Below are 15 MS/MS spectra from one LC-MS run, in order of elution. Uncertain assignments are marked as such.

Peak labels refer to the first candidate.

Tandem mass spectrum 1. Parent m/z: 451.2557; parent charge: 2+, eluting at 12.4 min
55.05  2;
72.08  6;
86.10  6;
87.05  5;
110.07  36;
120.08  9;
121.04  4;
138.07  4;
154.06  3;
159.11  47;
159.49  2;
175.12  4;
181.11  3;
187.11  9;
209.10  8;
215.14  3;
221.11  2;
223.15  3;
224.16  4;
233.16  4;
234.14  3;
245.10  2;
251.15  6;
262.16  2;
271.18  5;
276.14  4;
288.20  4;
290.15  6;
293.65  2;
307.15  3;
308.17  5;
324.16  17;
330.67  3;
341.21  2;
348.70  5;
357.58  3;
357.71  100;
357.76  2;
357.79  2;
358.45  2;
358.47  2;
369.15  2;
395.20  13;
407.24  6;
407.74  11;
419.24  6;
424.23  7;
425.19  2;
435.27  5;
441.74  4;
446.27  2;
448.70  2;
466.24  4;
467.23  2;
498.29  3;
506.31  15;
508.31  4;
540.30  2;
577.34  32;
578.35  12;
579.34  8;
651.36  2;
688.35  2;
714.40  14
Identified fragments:
y6++ 357.71
a2 159.11
imm(H) 110.07
y5 577.34
b3 324.16
y4 506.31
y6 714.40
b4 395.20
b2 187.11
imm(F) 120.08
internal HA 209.10
internal AAF 290.15
imm(V) 72.08
imm(L/I) 86.10
y7++ 407.24
y2-NH3 271.18
y3 435.27
parent-H2O++ 441.74
b5 466.24
y2 288.20
y1 175.12
internal HA-CO 181.11
b6++ 307.15
First choice: SVHAAFIR at M+1 [0.90]
Calculated monoisotopic mass: 899.4977 Da; Share of listed intensity explained: 71%; Observed mass: 900.497 Da (M+1 peak)

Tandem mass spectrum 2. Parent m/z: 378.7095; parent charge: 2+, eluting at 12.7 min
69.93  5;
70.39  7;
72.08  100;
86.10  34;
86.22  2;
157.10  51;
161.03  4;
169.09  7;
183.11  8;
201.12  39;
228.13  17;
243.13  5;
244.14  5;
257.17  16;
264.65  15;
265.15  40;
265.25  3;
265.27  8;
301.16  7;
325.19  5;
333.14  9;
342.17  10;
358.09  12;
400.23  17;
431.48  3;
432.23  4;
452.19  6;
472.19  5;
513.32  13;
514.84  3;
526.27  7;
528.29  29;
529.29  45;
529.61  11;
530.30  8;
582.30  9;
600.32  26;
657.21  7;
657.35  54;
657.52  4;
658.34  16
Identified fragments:
imm(V) 72.08
y6 657.35
b2 157.10
y4 529.29
y4++ 265.15
y5 600.32
b3 228.13
b6 582.30
b4 325.19
y3 432.23
First choice: VGAPAWR [0.95]
Calculated monoisotopic mass: 755.4079 Da; Share of listed intensity explained: 52%; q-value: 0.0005; Observed mass: 755.404 Da

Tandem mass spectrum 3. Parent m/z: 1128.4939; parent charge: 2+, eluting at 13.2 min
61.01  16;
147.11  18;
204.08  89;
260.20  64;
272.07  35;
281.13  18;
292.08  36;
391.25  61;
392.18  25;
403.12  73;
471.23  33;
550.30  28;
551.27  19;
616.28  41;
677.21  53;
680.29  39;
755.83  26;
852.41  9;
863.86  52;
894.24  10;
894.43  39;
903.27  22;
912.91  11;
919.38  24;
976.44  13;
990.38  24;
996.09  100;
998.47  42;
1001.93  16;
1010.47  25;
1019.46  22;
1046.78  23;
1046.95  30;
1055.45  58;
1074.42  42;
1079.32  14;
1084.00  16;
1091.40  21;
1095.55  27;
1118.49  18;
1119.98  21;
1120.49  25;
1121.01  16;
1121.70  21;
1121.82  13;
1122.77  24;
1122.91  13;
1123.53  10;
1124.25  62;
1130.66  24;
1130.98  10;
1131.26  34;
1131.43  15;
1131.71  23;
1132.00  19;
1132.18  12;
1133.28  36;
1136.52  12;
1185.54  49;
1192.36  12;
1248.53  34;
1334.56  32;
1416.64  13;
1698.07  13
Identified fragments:
y2 260.20
b18++ 1055.45
b5 616.28
y7 894.43
b11 1248.53
b18-NH3++ 1046.95
b10 1120.49
b17-NH3++ 990.38
b9 1019.46
parent-NH3++ 1119.98
y4 551.27
y1 147.11
y9-H2O 1118.49
y9 1136.52
First choice: C(cam)LRGEGVC(cam)STQNSQQC(cam)MLK [0.90]
Calculated monoisotopic mass: 2254.9915 Da; Share of listed intensity explained: 23%; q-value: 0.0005; Observed mass: 2254.973 Da

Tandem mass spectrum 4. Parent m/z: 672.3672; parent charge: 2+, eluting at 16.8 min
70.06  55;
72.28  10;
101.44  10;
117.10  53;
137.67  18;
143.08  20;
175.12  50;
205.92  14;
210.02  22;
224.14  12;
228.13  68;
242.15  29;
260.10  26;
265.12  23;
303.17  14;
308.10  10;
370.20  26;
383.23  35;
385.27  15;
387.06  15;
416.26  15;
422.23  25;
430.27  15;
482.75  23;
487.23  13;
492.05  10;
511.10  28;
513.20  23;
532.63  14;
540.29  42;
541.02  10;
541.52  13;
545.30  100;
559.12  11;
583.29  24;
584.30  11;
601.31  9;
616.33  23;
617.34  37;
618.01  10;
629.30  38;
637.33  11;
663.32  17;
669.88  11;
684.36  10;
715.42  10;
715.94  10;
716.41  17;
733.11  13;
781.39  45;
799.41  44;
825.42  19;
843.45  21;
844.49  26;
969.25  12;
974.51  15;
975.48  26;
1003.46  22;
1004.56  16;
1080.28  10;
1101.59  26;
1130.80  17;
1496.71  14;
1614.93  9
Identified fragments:
y4 545.30
y1 175.12
b8-H2O 781.39
b8 799.41
b6 629.30
b3 242.15
b4 370.20
y7++ 422.23
y5 616.33
y8 974.51
y3 416.26
y2 303.17
b3-H2O 224.14
y6 715.42
y10++ 601.31
First choice: AAVQMQVAELQR [0.90]
Calculated monoisotopic mass: 1342.7027 Da; Share of listed intensity explained: 32%; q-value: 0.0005; Observed mass: 1342.720 Da

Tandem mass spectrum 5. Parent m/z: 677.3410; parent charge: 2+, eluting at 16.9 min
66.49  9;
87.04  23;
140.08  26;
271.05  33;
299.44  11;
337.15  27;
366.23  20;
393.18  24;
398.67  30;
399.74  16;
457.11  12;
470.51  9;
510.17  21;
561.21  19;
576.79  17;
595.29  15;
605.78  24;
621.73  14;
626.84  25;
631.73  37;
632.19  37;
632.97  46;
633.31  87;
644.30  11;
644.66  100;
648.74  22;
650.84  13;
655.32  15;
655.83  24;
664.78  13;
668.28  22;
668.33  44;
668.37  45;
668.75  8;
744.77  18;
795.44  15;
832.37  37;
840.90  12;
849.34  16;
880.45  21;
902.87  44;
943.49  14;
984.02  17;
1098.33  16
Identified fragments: nothing assigned
First choice: unassigned
Observed mass: 1352.667 Da

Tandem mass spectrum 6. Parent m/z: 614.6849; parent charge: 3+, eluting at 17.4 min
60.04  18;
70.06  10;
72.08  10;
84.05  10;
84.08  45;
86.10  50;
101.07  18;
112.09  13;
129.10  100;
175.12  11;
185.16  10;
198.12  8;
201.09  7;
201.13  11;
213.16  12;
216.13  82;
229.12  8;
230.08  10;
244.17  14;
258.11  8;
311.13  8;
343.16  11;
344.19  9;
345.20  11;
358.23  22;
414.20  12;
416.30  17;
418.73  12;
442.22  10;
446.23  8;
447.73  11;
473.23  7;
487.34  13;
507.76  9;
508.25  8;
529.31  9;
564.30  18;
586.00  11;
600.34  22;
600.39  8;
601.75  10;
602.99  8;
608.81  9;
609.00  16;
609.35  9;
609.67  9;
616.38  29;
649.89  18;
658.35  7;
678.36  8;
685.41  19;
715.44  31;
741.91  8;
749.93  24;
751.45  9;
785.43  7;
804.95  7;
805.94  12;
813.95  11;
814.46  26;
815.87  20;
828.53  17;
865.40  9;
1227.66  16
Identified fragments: nothing assigned
First choice: unassigned
Observed mass: 1841.033 Da

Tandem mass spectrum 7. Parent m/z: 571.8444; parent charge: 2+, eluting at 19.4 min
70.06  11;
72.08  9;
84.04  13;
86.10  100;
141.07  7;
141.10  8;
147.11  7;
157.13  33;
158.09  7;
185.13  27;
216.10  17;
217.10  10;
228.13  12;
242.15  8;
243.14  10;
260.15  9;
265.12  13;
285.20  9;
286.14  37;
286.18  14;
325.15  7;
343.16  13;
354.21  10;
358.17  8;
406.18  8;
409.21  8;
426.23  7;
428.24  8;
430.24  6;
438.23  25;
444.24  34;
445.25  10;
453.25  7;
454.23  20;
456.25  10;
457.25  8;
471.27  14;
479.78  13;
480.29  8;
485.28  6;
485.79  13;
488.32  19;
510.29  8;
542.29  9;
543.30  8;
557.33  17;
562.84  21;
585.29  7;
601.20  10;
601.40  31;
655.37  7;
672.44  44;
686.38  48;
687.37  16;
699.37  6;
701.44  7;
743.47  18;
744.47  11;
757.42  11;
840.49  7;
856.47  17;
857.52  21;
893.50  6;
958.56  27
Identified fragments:
imm(L/I) 86.10
y6 672.44
a2 157.13
y5 601.40
y9 958.56
b2 185.13
y8 857.52
parent-H2O++ 562.84
y4 488.32
y7 743.47
internal TN 216.10
y9-NH3++ 471.27
b3 286.18
imm(V) 72.08
b6 542.29
internal ATNA 358.17
y8-NH3 840.49
b5-H2O 453.25
b7 655.37
First choice: LATNAAITVLR [0.99]
Calculated monoisotopic mass: 1141.6819 Da; Share of listed intensity explained: 44%; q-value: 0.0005; Observed mass: 1141.674 Da

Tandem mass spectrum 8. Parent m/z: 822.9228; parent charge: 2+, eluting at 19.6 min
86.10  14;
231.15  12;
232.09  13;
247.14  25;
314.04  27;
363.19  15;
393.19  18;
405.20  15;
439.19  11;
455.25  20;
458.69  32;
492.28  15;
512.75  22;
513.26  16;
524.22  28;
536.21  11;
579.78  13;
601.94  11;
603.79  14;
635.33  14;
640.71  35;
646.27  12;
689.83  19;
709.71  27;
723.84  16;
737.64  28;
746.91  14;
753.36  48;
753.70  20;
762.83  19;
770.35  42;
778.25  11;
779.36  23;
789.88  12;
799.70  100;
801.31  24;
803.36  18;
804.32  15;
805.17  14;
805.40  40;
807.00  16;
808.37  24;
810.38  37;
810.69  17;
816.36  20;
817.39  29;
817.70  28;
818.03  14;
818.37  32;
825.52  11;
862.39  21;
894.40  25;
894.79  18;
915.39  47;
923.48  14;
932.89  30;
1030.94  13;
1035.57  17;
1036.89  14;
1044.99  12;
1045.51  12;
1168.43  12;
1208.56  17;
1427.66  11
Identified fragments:
b8-NH3 915.39
imm(L/I) 86.10
b9 1045.51
b3 439.19
b4-H2O 536.21
First choice: YFQDGHIAILSQPR [0.60]
Observed mass: 1643.831 Da

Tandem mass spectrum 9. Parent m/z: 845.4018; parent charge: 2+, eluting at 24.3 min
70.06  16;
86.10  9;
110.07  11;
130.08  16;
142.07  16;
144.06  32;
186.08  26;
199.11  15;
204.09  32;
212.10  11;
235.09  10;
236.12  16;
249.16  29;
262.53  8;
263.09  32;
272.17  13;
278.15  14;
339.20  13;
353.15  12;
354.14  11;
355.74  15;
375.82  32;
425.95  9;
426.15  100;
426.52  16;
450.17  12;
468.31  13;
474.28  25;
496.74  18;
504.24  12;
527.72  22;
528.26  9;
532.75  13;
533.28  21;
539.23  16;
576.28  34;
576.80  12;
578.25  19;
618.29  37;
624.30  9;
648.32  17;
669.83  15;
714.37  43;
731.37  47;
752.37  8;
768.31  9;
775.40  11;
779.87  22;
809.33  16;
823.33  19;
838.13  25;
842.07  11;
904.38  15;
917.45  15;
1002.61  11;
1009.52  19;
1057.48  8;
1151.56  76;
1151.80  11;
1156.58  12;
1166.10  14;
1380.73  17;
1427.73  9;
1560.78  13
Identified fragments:
b3 426.15
y9 1151.56
y6 731.37
y5 618.29
y9++ 576.28
b2 263.09
y12++ 779.87
internal PHWIN 648.32
y1-NH3 130.08
imm(P) 70.06
b4 539.23
y7 917.45
y2 278.15
y4 504.24
imm(H) 110.07
a2 235.09
imm(L/I) 86.10
y11 1427.73
First choice: MMYIPHWINPEMK [0.99]
Calculated monoisotopic mass: 1688.7877 Da; Share of listed intensity explained: 39%; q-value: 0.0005; Observed mass: 1688.789 Da

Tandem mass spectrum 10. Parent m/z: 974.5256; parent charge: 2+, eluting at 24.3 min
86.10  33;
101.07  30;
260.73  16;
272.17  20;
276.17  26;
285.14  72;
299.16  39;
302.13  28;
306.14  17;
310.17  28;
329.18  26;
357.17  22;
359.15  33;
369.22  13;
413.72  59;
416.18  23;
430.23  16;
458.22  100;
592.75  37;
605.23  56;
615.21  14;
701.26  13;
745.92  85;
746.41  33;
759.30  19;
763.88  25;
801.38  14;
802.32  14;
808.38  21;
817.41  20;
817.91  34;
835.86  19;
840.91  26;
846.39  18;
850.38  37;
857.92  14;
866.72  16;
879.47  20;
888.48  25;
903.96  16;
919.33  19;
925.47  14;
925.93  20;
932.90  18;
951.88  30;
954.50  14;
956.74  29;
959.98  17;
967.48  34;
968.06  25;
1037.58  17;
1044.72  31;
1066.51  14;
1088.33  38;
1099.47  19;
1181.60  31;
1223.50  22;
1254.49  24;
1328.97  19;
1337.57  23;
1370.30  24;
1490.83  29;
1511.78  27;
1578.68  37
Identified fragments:
b5 458.22
y13++ 745.92
b4 359.15
imm(L/I) 86.10
y10 1181.60
imm(Q) 101.07
y13 1490.83
b3 302.13
y2 272.17
a5 430.23
First choice: TEAGVPLVEVQDPIEVPR [0.90]
Calculated monoisotopic mass: 1947.0313 Da; Share of listed intensity explained: 23%; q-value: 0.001; Observed mass: 1947.037 Da

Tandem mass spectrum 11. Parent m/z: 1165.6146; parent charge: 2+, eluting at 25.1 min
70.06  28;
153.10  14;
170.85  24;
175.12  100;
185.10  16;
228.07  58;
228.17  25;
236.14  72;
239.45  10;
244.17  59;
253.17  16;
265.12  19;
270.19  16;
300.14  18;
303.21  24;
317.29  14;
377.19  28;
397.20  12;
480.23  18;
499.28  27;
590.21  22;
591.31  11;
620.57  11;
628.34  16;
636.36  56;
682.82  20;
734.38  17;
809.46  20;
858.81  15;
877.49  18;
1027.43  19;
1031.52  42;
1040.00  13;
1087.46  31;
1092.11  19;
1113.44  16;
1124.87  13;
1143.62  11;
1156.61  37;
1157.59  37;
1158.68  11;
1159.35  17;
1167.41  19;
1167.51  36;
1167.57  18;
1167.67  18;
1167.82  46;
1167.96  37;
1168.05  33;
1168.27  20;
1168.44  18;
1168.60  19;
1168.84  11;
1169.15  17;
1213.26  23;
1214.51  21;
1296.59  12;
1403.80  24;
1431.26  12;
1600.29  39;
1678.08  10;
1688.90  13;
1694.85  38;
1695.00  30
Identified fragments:
y1 175.12
y4 636.36
b16 1694.85
parent-H2O++ 1156.61
imm(P) 70.06
y2 303.21
b7 809.46
b2-NH3 253.17
b2 270.19
First choice: LRPTPFPMSSPSPALDFWKR [0.90]
Calculated monoisotopic mass: 2329.2041 Da; Share of listed intensity explained: 21%; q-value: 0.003; Observed mass: 2329.215 Da

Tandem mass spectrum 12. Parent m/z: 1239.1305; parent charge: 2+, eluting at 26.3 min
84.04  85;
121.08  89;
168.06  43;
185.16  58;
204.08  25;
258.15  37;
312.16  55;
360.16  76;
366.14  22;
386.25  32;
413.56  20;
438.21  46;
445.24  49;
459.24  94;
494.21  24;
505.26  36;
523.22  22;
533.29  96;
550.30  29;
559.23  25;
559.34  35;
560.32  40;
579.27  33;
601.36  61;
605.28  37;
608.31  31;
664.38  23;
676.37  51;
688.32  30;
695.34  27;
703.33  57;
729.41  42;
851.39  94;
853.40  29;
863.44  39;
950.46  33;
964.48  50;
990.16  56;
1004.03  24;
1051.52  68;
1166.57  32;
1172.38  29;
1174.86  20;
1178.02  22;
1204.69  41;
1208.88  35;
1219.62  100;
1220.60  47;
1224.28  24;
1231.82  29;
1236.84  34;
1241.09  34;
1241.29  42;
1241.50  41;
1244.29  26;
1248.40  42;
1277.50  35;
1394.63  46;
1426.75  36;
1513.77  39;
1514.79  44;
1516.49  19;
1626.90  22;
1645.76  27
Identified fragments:
b11-H2O 1219.62
b7 851.39
imm(Q-NH3) 84.04
b3 360.16
b9 1051.52
b8 964.48
b11-NH3 1220.60
y14 1513.77
y13 1426.75
y15 1626.90
First choice: MLDLYSQISSVPIGYNHPALMK [0.60]
Observed mass: 2476.246 Da

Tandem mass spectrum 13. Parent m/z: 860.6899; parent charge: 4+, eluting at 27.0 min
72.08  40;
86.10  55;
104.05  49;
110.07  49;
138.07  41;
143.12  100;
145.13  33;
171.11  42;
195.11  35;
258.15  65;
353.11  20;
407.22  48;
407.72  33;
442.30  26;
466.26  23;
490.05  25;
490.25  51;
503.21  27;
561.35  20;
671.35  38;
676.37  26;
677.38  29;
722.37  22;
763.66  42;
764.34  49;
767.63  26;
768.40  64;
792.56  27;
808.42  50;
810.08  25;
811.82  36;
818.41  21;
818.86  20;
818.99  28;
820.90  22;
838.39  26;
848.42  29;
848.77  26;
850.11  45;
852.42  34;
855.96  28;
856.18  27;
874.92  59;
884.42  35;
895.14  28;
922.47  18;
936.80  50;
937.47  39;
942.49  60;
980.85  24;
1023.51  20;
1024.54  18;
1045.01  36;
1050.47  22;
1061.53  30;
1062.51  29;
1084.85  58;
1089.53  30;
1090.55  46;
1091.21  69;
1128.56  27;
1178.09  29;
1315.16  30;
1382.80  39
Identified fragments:
a2 143.12
b3 258.15
y25+++ 942.49
imm(L/I) 86.10
imm(M) 104.05
imm(H) 110.07
y7++ 407.22
y29+++ 1090.55
b2 171.11
imm(V) 72.08
y28+++ 1061.53
parent-H2O++++ 856.18
y6 676.37
First choice: GLSDELALVDLDEGRLRGETMDLQHGSPFLR [0.60]
Observed mass: 3438.730 Da

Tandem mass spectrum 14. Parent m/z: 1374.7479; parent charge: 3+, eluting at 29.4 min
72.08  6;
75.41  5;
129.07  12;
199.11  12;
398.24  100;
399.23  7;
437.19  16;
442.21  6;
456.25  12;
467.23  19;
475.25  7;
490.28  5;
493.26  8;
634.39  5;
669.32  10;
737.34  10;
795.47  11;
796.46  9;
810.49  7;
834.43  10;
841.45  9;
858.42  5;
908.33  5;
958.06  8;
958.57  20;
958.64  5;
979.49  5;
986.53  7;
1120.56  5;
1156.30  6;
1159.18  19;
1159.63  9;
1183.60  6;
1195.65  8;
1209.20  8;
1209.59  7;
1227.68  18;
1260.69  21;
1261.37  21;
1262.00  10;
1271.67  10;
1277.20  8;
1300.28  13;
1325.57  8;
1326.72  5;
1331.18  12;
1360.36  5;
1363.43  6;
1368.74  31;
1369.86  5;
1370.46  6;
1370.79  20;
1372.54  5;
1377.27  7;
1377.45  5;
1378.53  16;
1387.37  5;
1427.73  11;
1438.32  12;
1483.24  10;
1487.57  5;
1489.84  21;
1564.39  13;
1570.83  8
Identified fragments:
parent-H2O+++ 1368.74
y29++ 1489.84
y37+++ 1260.69
b14 1427.73
y7 737.34
y5 493.26
y24++ 1277.20
y5-H2O 475.25
imm(V) 72.08
b10-H2O 979.49
First choice: QVDVPTQTGAFGILAAHVPTLQVLRPGLVVVHAEDGTTSK [0.60]
Observed mass: 4121.222 Da

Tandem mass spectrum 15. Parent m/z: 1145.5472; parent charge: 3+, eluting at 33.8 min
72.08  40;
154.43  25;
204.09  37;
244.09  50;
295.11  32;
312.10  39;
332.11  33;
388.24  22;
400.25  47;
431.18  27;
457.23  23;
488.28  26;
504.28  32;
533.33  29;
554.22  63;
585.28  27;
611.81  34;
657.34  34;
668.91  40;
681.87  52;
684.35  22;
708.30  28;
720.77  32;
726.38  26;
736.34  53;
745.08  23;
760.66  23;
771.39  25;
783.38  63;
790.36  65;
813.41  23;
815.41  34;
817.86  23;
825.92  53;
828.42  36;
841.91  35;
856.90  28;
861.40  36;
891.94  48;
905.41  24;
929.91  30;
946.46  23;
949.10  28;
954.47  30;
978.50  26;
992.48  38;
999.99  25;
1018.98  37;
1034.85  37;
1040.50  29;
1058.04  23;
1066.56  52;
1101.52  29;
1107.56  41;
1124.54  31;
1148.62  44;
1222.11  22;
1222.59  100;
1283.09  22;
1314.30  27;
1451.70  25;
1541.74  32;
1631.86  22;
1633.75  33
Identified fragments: nothing assigned
First choice: unidentified
Observed mass: 3433.620 Da

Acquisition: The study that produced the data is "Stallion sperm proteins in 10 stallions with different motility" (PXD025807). This sample is of Equus caballus origin. Conditions of this sample: material: spermatozoa; method: reversed-phase UHPLC, positive ESI, Q-TOF, auto MS/MS, label-free. Digestion enzyme: trypsin. How were the ions fragmented? By CID.